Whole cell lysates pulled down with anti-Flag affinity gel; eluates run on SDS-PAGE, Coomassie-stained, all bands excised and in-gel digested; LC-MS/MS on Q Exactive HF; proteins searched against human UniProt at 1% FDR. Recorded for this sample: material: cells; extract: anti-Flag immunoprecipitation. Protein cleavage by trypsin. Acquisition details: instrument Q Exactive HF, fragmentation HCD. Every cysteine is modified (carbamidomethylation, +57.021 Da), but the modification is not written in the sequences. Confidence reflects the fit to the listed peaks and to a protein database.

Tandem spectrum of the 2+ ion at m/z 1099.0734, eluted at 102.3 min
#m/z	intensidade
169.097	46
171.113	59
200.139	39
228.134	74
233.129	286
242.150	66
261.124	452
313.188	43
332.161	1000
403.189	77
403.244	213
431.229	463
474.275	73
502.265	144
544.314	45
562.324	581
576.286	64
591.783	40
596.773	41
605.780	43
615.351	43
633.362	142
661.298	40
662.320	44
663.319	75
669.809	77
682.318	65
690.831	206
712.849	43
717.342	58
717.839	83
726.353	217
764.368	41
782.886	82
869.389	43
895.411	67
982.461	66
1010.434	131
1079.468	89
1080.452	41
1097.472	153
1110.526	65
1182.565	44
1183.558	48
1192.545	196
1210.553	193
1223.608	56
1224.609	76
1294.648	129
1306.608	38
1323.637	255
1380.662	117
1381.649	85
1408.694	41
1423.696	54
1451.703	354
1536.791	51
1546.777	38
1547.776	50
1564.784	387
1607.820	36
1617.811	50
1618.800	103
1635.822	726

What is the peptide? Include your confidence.
NLNPHSTMDSILGALAPYAVL [99%]

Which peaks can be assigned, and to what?
169.097 is internal AP; 171.113 is internal LG; 200.139 is a2; 228.134 is b2; 233.129 is internal PY-CO; 242.150 is internal LGA; 261.124 is internal PY; 313.188 is internal GALA; 332.161 is internal APY; 431.229 is internal PYAV; 562.324 is y5; 576.286 is b5; 596.773 is b11-H2O²⁺; 605.780 is b11²⁺; 633.362 is y6; 662.320 is b12²⁺; 663.319 is b6; 682.318 is b13-NH3²⁺; 690.831 is b13²⁺; 717.342 is b14-H2O²⁺; 717.839 is b14-NH3²⁺; 726.353 is b14²⁺; 764.368 is b7; 782.886 is b15²⁺; 895.411 is b8; 1010.434 is b9; 1079.468 is b10-H2O; 1080.452 is b10-NH3; 1097.472 is b10; 1182.565 is a11; 1183.558 is a11 isotope; 1192.545 is b11-H2O; 1210.553 is b11; 1306.608 is b12-NH3; 1323.637 is b12; 1380.662 is b13; 1423.696 is a14; 1451.703 is b14; 1536.791 is a15; 1546.777 is b15-H2O; 1547.776 is b15-H2O isotope; 1564.784 is b15; 1607.820 is a16; 1617.811 is b16-H2O; 1618.800 is b16-NH3; 1635.822 is b16

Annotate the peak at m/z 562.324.
The ion at m/z 562.324 is y5, corresponding to the last 5 residues (PYAVL), charge 1+.

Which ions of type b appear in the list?
b2, b5, b6, b7, b8, b9, b10, b11, b12, b13, b14, b15 and b16.

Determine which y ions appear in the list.
y5 and y6.